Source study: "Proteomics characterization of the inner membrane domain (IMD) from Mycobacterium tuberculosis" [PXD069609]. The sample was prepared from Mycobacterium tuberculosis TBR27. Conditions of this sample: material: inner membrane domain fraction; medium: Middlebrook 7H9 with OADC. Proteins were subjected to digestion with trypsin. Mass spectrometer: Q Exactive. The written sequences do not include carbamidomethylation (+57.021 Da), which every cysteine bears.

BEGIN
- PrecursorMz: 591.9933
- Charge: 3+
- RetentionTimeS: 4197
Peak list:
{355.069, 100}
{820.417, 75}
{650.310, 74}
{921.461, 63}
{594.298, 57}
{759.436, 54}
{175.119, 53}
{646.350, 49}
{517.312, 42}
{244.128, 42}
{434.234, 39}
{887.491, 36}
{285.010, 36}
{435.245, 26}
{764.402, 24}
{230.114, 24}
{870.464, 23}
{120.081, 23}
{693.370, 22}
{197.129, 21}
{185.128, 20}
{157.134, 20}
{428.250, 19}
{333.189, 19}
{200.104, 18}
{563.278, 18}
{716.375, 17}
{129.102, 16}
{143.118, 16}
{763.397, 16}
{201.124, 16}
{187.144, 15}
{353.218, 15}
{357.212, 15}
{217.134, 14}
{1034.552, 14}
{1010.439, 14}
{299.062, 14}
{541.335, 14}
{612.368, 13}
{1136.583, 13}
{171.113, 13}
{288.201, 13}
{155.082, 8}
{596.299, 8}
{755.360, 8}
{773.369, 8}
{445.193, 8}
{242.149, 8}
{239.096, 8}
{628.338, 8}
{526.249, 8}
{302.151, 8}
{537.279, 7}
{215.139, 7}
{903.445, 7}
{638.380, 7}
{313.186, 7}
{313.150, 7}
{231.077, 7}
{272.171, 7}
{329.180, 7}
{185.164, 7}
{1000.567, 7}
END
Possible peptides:
* SGVLALAQITGLSETGTR (99%)
Modified residues: none
Formula: C75H132N22O27
Monoisotopic mass: 1772.9632 Da
Share of listed intensity explained: 37%
Backbone bonds with an ion: 14 of 17
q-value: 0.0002
Precursor neutral mass: 1772.958 Da
Assignments:
- 175.119: y1 +R
- 333.189: y3 +GT
- 434.234: y4 +T
- 563.278: y5 +E
- 650.310: y6 +S
- 763.397: y7 +L
- 820.417: y8 +G
- 921.461: y9 +T
- 1034.552: y10 +I
- 244.128: b3 +SGV
- 357.212: b4 +L
- 428.250: b5 +A
- 541.335: b6 +L
- 612.368: b7 +A
- 903.445: y9-H2O
- 887.491: precursor 2+
- 313.186: internal LAQ